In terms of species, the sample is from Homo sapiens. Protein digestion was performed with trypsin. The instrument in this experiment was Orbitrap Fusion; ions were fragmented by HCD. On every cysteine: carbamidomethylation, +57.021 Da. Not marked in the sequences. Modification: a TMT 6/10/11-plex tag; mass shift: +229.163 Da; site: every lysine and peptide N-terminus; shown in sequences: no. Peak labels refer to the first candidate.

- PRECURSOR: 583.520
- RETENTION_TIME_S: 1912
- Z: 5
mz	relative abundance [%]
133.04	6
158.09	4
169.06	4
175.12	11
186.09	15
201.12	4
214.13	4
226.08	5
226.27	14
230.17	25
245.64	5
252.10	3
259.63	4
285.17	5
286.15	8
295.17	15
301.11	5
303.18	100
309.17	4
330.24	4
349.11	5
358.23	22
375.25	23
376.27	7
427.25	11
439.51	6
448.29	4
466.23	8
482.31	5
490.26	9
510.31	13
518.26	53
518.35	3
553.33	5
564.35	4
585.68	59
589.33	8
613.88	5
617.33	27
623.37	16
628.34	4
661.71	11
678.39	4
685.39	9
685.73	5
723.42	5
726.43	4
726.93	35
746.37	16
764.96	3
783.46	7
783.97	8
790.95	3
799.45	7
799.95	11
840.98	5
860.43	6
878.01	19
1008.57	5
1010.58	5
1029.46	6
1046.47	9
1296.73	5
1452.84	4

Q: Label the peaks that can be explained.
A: y1 = 175.12, y2 = 303.18, y5 = 628.34, y7^3 = 448.29, y9^2 = 764.96, y9^3 = 510.31, y10^3 = 553.33, y11^2 = 878.01, y11^3 = 585.68, y12^3 = 623.37, y13^3 = 661.71, y14^3 = 685.39, y15^3 = 723.42, y17^3 = 799.45, b1 = 358.23, b2 = 518.26, b3 = 617.33, b4 = 746.37, b5 = 860.43, b7 = 1046.47, y1-NH3 = 158.09, y2-H2O = 285.17, y2-NH3 = 286.15, b7-NH3 = 1029.46, a1 = 330.24, a2 = 490.26, a3 = 589.33, NA internal = 186.09, NAD internal = 301.11, imm. C(cam) = 133.04, whole tag = 230.17

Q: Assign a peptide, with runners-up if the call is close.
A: QCVENADLPEGEKKPIDQR
Confidence: 99%

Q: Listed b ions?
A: b1, b2, b3, b4, b5 and b7.

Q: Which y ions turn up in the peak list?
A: y1, y2, y5, y7, y9, y10, y11, y12, y13, y14, y15 and y17.

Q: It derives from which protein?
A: 26S proteasome non-ATPase regulatory subunit 1 (PSMD1, Q99460), residues 111 to 129.